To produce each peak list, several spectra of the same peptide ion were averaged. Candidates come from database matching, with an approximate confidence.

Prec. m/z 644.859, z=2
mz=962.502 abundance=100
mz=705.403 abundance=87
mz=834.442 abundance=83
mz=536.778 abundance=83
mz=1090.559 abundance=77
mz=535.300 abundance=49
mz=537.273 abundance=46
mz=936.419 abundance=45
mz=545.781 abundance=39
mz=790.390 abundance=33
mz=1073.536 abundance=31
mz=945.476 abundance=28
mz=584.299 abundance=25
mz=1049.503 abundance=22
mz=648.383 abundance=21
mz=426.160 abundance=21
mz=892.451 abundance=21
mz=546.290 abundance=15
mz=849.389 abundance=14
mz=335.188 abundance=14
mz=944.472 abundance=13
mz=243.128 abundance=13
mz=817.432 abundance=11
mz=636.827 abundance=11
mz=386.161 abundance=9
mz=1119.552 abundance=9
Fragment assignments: y3 (335.188), y5 (535.300), y6 (648.383), y7 (705.403), y8 (834.442), y9 (962.502), y10 (1090.559), y10^2 (545.781), b5 (584.299), y9-NH3 (945.476), y10-NH3 (1073.536), y10-H2O^2 (536.778), y10-NH3^2 (537.273), QQE internal (386.161), y10^2 M+1 (546.290)
ID: VVQQEGLSLTSK [99%]
Elemental formula: C55H97N15O20 | Calculated monoisotopic mass: 1287.7034 Da | Explained intensity: 77% | Bond coverage: 7 of 11

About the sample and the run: Species: Zea mays. Fragment ions were generated by CID.